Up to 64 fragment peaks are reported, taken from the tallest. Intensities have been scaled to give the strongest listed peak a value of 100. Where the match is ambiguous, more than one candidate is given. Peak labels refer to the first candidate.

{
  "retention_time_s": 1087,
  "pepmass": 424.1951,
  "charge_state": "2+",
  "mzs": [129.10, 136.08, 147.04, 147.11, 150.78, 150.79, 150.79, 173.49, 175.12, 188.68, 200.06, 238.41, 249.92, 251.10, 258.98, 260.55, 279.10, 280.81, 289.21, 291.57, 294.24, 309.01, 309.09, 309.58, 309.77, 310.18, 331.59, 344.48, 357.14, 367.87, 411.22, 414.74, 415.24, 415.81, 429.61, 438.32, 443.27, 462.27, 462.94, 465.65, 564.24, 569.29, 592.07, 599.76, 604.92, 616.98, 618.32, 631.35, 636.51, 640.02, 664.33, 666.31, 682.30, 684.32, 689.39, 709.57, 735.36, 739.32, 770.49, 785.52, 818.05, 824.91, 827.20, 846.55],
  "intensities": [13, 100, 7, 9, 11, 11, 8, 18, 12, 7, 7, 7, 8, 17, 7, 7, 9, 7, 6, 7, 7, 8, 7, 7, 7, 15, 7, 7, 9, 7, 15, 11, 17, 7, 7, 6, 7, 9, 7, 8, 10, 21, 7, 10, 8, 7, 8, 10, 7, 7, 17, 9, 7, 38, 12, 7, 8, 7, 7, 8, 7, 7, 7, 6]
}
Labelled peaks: 147.11: y1 +K, 310.18: y2 +Y, 411.22: y3 +T, 569.29: y5 +SA, 684.32: y6 +D, 279.10: b2 +YD, 129.10: y1-H2O, 666.31: y6-H2O, 251.10: a2, 136.08: immonium Y
Rank 1: YDSATYK 0.99
Modified residues: none; Formula: C38H54N8O14; Calculated monoisotopic mass: 846.3759 Da; Precursor error: -0.4 ppm; Explained intensity: 36%; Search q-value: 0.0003; From protein: Flagellar associated protein (CHLRE_02g081050v5, A0A2K3E0J7); Organism: Chlamydomonas reinhardtii; Observed mass: 846.376 Da

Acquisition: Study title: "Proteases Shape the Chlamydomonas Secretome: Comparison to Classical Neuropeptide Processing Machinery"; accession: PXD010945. The analysed material came from Chlamydomonas reinhardtii. The sample: material: soluble secretome of mating gametes; extract: SDS-PAGE gel slice, tryptic digest. Proteins were proteolysed with trypsin. Recorded on Orbitrap Fusion.